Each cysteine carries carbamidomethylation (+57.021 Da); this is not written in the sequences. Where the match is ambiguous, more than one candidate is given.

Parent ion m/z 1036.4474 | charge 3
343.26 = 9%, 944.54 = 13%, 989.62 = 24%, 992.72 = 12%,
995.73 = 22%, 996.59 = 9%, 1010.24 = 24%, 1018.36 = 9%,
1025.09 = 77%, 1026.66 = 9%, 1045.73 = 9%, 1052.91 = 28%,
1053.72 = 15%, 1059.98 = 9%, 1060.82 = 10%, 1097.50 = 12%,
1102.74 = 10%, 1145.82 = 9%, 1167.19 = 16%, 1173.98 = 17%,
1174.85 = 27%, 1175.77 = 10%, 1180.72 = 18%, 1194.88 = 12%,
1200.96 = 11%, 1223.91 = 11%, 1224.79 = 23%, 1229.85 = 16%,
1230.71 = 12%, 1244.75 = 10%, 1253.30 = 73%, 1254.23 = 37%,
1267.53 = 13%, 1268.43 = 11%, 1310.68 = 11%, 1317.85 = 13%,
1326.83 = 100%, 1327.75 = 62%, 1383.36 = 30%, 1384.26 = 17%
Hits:
1. DNLLFGDEIITNGFHSCESDEEDRASH: 90%
Mods: only the fixed ones
Elemental formula: C129H191N37O51S
Calculated mass: 3106.3210 Da
Matched intensity: 34%
Bond coverage: 7 of 26
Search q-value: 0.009
Precursor neutral mass: 3106.320 Da
Identified fragments: y17^2+ (989.62), y19^2+ (1102.74), y20^2+ (1167.19), y21^2+ (1224.79), y22^2+ (1253.30), y23^2+ (1326.83), y24^2+ (1383.36), b3 (343.26), b23-18^2+ (1310.68)

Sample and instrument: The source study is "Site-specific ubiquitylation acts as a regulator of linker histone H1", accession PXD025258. The sample: method: intact protein mass, micrOTOF II ESI-TOF. The digestion used trypsin. Fragmentation | CID. Fragment masses are of low resolution, good to about 0.5 m/z.